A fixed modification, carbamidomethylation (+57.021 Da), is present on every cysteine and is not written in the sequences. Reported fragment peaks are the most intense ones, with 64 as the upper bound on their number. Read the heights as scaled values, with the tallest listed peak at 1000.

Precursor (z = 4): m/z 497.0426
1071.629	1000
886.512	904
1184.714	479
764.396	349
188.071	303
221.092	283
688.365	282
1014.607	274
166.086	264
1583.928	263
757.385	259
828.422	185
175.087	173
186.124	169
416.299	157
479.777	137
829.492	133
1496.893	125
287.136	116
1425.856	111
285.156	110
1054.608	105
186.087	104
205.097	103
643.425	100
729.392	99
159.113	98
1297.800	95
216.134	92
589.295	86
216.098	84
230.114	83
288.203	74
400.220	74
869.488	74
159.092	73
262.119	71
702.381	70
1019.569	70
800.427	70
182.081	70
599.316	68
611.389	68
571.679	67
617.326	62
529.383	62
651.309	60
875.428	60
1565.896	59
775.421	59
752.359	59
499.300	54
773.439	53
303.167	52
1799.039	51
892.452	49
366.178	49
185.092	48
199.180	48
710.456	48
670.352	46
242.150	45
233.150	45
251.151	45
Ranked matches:
#1 VSSKSAGAIIGKGGENIKRL (confidence 99%)
Molecular formula: C85H153N27O27
Theoretical neutral mass: 1984.1429 Da
Error: -0.8 ppm
Intensity explained: 58%
Backbone bonds with an ion: 15 of 19
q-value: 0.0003
Protein: Heterogeneous nuclear ribonucleoprotein K homolog (hrpk-1, P91277)
Location: 56-75
Organism: Caenorhabditis elegans
Residues the ladder does not order: V1-S2, S3-K4, G14-E15, R19-L20
Assigned peaks:
  159.113 a2
  186.124 internal-GK
  216.098 internal-SAG
  216.134 internal-SK
  242.150 internal-GAI
  285.156 internal-SSK-H2O
  287.136 internal-SAGA
  288.203 y2
  303.167 internal-SSK
  416.299 y3
  529.383 y4
  599.316 b7-H2O
  617.326 b7
  643.425 y5
  670.352 b8-H2O
  688.365 b8
  829.492 y7
  869.488 y8-NH3
  886.512 y8
  1014.607 y9
  1054.608 y10-NH3
  1071.629 y10
  1184.714 y11
  1297.800 y12
  1425.856 y14
  1496.893 y15
  1583.928 y16
  1799.039 y18

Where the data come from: Sampled organism(s): Caenorhabditis elegans. Experimental condition: strain: syp-4::ha(ie29); gfp::cosa-1(meIs8); genotype: HA-tagged SYP-4, GFP-tagged COSA-1; material: meiotic nuclei from germline; time: young adult (48 hours after L1); medium: peptone-enriched nematode growth medium with E. coli OP50; treatment: bait: anti-HA antibody (SYP-4::HA); extract: anti-HA immunoprecipitation, in-gel digestion. The proteins were cleaved with chymotrypsin.